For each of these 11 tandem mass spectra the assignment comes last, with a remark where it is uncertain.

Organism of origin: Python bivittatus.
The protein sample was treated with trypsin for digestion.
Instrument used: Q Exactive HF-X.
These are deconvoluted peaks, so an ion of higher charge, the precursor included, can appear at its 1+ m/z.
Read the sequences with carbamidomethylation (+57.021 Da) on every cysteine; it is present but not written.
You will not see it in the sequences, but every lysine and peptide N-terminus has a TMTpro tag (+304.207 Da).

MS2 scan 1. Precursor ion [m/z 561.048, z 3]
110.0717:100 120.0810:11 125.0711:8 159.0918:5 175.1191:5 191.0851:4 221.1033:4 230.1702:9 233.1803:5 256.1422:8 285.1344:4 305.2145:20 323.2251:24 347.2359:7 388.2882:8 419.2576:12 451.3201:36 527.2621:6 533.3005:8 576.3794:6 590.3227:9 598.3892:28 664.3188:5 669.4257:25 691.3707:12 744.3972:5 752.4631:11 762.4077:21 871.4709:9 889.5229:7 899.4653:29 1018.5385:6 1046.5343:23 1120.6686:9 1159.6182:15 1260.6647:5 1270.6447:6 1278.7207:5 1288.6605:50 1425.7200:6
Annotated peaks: nothing assigned
Call: no confident match

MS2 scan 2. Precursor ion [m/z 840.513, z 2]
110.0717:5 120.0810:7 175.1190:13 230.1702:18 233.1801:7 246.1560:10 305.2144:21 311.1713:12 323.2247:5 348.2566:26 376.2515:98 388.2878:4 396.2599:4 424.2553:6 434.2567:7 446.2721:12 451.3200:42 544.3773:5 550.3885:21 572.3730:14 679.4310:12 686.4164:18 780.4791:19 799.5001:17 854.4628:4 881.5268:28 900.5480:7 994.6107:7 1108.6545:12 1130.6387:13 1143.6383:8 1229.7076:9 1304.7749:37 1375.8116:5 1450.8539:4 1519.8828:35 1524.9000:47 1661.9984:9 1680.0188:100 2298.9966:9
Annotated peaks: 1680.02: p | 376.25: b1 | 451.32: y1 | 1304.77: y10 | 348.26: a1 | 550.39: y2 | 305.21: tag ion | 1130.64: b9 | 1229.71: b10
Call: APGSADLITVK
Probability correct: 0.45

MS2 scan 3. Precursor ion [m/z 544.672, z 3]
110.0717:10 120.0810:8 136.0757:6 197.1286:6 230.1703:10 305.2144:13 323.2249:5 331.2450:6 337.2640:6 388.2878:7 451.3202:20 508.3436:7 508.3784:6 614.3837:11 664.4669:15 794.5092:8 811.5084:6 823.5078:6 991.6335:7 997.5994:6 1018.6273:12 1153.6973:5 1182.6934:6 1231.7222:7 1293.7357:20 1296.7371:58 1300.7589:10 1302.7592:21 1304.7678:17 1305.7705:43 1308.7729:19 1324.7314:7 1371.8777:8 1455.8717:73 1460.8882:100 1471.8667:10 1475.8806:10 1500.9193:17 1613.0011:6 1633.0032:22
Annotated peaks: nothing assigned
Call: no confident match

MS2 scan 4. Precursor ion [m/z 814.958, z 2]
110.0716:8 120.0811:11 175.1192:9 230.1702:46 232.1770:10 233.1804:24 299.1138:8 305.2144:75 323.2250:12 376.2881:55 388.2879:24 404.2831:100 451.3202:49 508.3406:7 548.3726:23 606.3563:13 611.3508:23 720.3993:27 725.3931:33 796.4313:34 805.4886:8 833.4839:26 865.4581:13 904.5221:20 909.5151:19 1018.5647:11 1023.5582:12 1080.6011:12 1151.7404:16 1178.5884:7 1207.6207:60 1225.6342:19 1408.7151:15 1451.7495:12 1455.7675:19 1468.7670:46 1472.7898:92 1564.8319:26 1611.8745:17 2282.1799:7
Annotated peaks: nothing assigned
Call: no confident match

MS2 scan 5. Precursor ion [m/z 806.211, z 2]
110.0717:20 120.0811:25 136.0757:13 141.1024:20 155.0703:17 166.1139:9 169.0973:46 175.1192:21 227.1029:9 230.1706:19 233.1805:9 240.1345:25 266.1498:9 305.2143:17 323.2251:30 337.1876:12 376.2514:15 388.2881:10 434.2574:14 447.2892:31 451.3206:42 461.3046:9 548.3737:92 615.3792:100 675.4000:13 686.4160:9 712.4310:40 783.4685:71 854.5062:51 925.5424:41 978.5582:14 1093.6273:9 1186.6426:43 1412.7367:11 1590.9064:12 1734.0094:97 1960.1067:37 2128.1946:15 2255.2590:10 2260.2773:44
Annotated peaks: nothing assigned
Call: unassigned

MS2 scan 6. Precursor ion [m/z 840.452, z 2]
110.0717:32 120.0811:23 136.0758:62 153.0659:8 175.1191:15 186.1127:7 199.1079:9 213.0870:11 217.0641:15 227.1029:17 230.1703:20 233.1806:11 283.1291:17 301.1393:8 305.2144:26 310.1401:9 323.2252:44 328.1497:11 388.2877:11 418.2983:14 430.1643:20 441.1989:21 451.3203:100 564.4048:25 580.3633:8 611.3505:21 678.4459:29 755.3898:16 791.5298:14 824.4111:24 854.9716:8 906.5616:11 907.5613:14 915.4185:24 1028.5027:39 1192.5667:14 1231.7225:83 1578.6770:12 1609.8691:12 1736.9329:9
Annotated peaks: nothing assigned
Call: unidentified

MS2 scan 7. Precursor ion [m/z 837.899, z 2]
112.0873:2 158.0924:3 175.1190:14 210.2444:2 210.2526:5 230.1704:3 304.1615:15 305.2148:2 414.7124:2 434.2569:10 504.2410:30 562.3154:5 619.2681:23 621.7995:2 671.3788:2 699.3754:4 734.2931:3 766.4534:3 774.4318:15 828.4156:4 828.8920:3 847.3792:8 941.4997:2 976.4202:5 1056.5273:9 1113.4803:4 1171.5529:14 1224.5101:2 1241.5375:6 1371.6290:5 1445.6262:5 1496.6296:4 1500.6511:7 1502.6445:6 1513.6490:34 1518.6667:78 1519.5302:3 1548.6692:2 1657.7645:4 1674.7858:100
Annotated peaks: 1674.79: p | 504.24: y4 | 304.16: y2 | 1171.55: b8 | 175.12: y1 | 1371.63: b10 | 828.89: p-H2O++ | 158.09: y1-NH3 | 305.21: tag ion | 621.80: b9++ | 112.09: immonium R-NH3
Call: AVDEDEHAAEER
Probability correct: 0.50

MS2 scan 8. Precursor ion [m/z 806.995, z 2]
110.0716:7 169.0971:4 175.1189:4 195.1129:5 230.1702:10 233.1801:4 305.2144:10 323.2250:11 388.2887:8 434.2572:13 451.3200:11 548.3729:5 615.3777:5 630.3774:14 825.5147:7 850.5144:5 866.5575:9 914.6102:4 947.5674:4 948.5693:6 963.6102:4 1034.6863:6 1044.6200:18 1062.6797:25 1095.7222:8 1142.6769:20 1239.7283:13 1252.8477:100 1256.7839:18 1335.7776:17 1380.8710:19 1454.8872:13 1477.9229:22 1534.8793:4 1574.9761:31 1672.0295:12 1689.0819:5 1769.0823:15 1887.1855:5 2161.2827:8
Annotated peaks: nothing assigned
Call: unidentified

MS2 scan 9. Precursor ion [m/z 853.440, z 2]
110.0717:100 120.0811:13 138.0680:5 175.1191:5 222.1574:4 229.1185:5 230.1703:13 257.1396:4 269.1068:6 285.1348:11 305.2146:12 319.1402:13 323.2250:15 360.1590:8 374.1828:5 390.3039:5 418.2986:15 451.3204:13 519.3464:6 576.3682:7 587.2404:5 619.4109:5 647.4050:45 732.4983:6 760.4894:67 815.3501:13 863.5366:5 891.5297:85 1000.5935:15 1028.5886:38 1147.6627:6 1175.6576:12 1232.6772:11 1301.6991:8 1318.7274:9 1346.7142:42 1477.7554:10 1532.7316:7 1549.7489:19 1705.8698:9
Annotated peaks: nothing assigned
Call: not identified

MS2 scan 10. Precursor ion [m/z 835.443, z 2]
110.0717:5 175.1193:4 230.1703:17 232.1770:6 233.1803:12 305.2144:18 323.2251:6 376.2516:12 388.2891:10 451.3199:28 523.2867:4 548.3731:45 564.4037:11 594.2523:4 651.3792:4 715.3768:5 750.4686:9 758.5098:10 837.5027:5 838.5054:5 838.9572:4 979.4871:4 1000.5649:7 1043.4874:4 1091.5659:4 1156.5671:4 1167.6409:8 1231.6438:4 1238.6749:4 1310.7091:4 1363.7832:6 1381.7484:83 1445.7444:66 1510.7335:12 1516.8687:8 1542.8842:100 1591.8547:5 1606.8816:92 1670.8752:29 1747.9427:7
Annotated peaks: 451.32: y1 | 305.21: tag ion | 376.25: b1 | 564.40: y2 | 750.47: y4 | 1000.56: y6 | 838.51: y5 isotope | 837.50: y5 | 523.29: b2
Call: AM(ox)M(ox)YSGELK
Probability correct: 0.90
Chemical formula: C60[13C]14H122N12[15N]4O22S2

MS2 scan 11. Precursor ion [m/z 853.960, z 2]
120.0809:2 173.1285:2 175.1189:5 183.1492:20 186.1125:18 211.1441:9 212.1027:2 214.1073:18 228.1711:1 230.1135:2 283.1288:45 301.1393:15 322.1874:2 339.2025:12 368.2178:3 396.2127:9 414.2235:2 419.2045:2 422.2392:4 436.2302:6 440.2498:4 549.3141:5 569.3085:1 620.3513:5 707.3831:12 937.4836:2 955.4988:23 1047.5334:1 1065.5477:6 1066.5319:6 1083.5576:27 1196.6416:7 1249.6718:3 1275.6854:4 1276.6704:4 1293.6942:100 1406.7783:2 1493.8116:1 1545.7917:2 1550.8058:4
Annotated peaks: nothing assigned
Call: no peptide assigned